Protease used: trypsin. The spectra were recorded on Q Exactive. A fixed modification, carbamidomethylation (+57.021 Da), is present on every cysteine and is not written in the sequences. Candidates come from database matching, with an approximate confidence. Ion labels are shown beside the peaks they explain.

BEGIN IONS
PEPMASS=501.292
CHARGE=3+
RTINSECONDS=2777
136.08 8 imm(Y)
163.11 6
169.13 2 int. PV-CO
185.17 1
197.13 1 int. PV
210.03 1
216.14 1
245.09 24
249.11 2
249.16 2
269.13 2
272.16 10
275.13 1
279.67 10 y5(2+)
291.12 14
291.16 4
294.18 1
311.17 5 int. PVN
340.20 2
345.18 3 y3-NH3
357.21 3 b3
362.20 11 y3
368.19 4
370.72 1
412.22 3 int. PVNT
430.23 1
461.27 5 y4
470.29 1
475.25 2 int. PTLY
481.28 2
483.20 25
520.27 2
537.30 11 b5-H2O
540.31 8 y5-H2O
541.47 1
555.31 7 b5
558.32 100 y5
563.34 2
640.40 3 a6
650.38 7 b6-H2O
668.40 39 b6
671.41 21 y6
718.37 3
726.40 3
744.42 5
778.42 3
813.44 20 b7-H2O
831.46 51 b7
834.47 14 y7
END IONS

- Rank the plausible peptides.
  DKLPTLYLPVNTK (prob. 99%)

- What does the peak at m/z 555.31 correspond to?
  m/z 555.31 corresponds to b5, i.e. the first 5 residues (DKLPT), charge 1+.

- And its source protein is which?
  Cytochrome aa3 subunit 2 (ctaC, A0AAI8ZIW9), residues 181 to 193.

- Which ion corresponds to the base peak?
  mz=558.32; ion=y5; description=the last 5 residues (PVNTK), charge 1+